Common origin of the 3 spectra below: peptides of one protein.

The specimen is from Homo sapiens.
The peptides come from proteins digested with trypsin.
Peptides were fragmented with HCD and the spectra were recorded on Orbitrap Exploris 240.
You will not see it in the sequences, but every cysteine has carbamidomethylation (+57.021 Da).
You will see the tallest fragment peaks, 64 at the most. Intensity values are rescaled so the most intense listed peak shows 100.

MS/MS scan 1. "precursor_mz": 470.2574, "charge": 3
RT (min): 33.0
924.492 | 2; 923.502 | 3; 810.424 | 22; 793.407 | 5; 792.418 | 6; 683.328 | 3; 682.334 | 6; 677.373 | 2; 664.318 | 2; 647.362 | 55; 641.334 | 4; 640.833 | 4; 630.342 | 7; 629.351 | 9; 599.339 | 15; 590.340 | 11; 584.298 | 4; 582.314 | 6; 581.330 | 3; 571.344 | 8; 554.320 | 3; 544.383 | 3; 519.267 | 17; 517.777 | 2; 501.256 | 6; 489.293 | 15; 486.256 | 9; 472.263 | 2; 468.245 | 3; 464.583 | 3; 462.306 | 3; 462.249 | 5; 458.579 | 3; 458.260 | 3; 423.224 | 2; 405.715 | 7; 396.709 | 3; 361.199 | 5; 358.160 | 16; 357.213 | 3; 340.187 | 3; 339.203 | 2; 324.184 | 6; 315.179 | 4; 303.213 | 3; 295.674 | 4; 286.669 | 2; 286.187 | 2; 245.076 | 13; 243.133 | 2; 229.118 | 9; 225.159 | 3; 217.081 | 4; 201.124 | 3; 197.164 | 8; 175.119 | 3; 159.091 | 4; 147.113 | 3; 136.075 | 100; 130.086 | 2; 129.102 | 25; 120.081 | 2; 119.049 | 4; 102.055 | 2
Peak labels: 147.113: y1 +K; 303.213: y2 +R; 489.293: y3 +W; 590.340: y4 +T; 295.674: y4^2; 647.362: y5 +G; 324.184: y5^2; 810.424: y6 +Y; 405.715: y6^2; 923.502: y7 +L; 584.298: y9^2 +DE; 640.833: y10^2 +L; 357.213: b3 +KLD; 486.256: b4 +E; 599.339: b5 +L; 129.102: y1-18; 130.086: y1-17; 286.187: y2-17; 472.263: y3-17; 286.669: y4-18^2; 629.351: y5-18; 315.179: y5-18^2; 792.418: y6-18; 396.709: y6-18^2; 517.777: y8-18^2; 225.159: b2-17; 339.203: b3-18; 340.187: b3-17; 468.245: b4-18; 581.330: b5-18; 582.314: b5-17; 458.260: a4; 571.344: a5; 464.583: precursor-17^3; 201.124: int. LD-28; 217.081: int. DE-28; 229.118: int. LD; 243.133: int. EL; 245.076: int. DE; 358.160: int. LDE; 501.256: int. GTWR; 102.055: immonium E; 136.075: immonium Y; 159.091: immonium W; 641.334: y10^2 M+1
Rank 1: KLDELYGTWRK 99%

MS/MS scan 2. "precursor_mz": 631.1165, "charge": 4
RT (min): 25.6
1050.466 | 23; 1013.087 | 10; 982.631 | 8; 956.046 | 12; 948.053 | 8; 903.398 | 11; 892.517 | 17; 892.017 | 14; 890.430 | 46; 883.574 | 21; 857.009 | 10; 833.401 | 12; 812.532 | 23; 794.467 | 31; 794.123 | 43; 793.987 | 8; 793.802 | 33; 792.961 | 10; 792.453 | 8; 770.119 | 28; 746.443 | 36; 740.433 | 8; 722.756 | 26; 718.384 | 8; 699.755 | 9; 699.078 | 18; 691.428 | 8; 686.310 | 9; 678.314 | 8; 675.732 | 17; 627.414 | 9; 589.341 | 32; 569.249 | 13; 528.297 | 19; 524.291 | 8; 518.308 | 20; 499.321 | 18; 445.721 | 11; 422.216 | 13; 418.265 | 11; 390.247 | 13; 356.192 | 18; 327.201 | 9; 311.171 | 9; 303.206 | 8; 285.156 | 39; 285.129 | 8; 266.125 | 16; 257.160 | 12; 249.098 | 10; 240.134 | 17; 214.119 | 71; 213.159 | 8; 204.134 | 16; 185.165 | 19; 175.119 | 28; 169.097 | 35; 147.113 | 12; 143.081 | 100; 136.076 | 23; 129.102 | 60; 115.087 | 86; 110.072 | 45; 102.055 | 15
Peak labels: 147.113: y1 +K; 204.134: y2 +G; 303.206: y3 +V; 499.321: y5 +PV; 627.414: y6 +K; 812.532: y8 +GK; 883.574: y9 +A; 982.631: y10 +V; 691.428: y14^2; 792.453: y16^2 +SD; 892.017: y18^2 +AK; 956.046: y19^2 +Q; 699.078: y21^3 +AL; 722.756: y22^3 +A; 746.443: y23^3 +A; 770.119: y24^3 +A; 793.802: y25^3 +A; 143.081: b2 +AA; 214.119: b3 +A; 285.156: b4 +A; 356.192: b5 +A; 740.433: b24^3; 129.102: y1-18; 115.087: a2; 257.160: a4; 327.201: int. AAAL; 102.055: immonium E; 792.961: y16^2 M+1; 892.517: y18^2 M+1
Rank 1: AAAAAAALQAKSDEKAAVAGKKPVVGK 99%

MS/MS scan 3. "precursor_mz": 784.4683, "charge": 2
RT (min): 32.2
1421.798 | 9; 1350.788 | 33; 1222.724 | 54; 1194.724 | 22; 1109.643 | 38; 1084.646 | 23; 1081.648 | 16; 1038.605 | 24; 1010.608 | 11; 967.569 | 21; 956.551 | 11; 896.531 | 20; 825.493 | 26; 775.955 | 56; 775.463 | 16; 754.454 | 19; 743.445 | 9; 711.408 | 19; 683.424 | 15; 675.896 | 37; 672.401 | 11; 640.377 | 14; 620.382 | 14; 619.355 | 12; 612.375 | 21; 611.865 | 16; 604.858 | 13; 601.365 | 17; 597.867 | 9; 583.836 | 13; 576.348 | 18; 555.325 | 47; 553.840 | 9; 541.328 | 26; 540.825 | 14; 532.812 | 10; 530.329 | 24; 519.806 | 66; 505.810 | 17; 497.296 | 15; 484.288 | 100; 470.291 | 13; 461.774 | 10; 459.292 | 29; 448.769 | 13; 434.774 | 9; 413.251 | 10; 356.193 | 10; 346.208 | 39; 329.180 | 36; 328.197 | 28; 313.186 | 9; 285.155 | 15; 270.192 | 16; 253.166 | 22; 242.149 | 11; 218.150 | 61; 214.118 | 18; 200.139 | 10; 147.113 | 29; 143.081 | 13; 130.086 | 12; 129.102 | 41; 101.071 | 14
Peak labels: 147.113: y1 +K; 218.150: y2 +A; 346.208: y3 +Q; 459.292: y4 +L; 530.329: y5 +A; 601.365: y6 +A; 672.401: y7 +A; 743.445: y8 +A; 956.551: y11 +AAA; 1084.646: y12 +K; 270.192: b2 +LR; 484.288: b4 +VD; 683.424: b6 +KA; 754.454: b7 +A; 825.493: b8 +A; 413.251: b8^2; 896.531: b9 +A; 448.769: b9^2; 967.569: b10 +A; 1038.605: b11 +A; 519.806: b11^2; 1109.643: b12 +A; 555.325: b12^2; 1222.724: b13 +L; 611.865: b13^2; 1350.788: b14 +Q; 675.896: b14^2; 711.408: b15^2 +A; 129.102: y1-18; 130.086: y1-17; 200.139: y2-18; 328.197: y3-18; 329.180: y3-17; 253.166: b2-17; 1010.608: a11; 1081.648: a12; 1194.724: a13; 775.463: precursor-18^2; 775.955: precursor-17^2; 143.081: int. AA; 214.118: int. AAA; 242.149: int. LQ; 285.155: int. AAAA; 313.186: int. ALQ; 101.071: immonium Q
Rank 1: LRVDKAAAAAAALQAK 99%

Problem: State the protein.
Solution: Large ribosomal subunit protein uL4 (RPL4, P36578).

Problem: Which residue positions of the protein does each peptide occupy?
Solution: KLDELYGTWRK (259-269), LRVDKAAAAAAALQAK (349-364), AAAAAAALQAKSDEKAAVAGKKPVVGK (354-380).

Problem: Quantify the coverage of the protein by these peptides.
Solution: That is 43 of 427 residues, so 10%.